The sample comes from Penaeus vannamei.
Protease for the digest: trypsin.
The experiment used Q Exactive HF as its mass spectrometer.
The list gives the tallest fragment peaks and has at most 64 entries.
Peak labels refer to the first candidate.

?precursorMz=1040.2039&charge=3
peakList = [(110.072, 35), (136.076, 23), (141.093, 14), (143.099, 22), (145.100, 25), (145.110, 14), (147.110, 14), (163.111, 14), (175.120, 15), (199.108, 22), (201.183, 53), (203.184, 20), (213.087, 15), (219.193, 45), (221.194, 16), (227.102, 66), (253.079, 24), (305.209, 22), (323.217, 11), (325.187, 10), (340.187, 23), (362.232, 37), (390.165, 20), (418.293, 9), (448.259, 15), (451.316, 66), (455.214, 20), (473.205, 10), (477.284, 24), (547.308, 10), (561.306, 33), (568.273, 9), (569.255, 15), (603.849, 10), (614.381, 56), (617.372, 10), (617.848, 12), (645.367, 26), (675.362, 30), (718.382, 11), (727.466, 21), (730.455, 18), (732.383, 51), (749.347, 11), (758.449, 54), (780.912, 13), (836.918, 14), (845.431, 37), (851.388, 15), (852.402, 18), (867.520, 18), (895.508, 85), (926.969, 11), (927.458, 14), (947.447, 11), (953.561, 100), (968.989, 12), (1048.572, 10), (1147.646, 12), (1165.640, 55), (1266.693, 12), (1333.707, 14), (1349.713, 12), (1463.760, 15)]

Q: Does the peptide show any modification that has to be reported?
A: Yes. Mods: an iTRAQ 8-plex tag on the N-terminus and an iTRAQ 8-plex tag on K21.

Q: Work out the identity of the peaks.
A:
y5+ 953.56
b5+ 895.51
int. PE 227.10
y1+ 451.32
y2+ 614.38
y7+ 1165.64
b4+ 758.45
b10++ 732.38
b12++ 845.43
b1+ 362.23
Imm-H 110.07
b7++ 561.31
b9++ 675.36
b3+ 645.37
y5++ 477.28
Imm-Y 136.08
int. PEI 340.19
int. TP 199.11
y3+ 727.47
int. PEY 390.17
int. PEID 455.21
a4+ 730.46
a5+ 867.52
b5++ 448.26
b10+ 1463.76
int. PD 213.09
int. PEIDN 569.26
b12-NH3++ 836.92
b11++ 780.91
b8++ 617.85
y8+ 1266.69
b9+ 1349.71
b13++ 926.97
a3+ 617.37

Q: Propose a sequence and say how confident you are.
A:
#1 (+304.21)-GPWIHPEIDNPEYTPDPEIYK(+304.21) (99%)

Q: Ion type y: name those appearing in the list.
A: y1, y2, y3, y5, y7 and y8.

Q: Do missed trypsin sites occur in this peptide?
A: No missed sites.

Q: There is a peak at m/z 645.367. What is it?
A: m/z 645.367 corresponds to b3+, i.e. the first 3 residues (GPW), charge 1+.